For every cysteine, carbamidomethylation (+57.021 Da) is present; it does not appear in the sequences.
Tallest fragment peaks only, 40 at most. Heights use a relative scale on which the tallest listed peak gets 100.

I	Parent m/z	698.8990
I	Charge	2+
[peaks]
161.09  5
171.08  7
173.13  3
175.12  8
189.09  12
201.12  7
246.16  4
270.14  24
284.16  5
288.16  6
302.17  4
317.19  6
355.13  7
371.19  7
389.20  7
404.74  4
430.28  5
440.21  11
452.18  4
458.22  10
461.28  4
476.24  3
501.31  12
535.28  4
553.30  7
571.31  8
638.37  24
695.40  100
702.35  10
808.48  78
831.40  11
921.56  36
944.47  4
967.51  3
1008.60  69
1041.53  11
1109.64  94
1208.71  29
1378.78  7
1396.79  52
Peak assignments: [(175.12, "y_1"), (246.16, "y_2"), (317.19, "y_3"), (430.28, "y_4"), (501.31, "y_5"), (638.37, "y_6"), (695.40, "y_7"), (808.48, "y_8"), (404.74, "y_8^2"), (921.56, "y_9"), (461.28, "y_9^2"), (1008.60, "y_10"), (1109.64, "y_11"), (1208.71, "y_12"), (189.09, "b_2"), (288.16, "b_3"), (389.20, "b_4"), (476.24, "b_5"), (967.51, "b_10"), (171.08, "b_2-H2O"), (270.14, "b_3-H2O"), (371.19, "b_4-H2O"), (458.22, "b_5-H2O"), (571.31, "b_6-H2O"), (161.09, "a_2"), (1396.79, "p"), (173.13, "internal TV-CO"), (201.12, "internal TV"), (284.16, "internal TVT-H2O"), (302.17, "internal TVT")]
Top candidate: STVTSLLGHALAAR
Posterior probability: 0.99
Molecular formula: C60H105N19O19; Error: +0.0 ppm; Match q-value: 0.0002; Protein match: Cytosolic Fe-S cluster assembly factor NUBP1 homolog (LOC113498104, A0A7E5VZS9); Taxon: Trichoplusia ni; Neutral mass: 1395.783 Da

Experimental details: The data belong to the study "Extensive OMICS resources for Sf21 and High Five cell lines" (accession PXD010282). The study covers Spodoptera frugiperda and Trichoplusia ni. Proteolysis: trypsin. Fragment m/z values are singly charged equivalents where a charge could be assigned, and as recorded otherwise.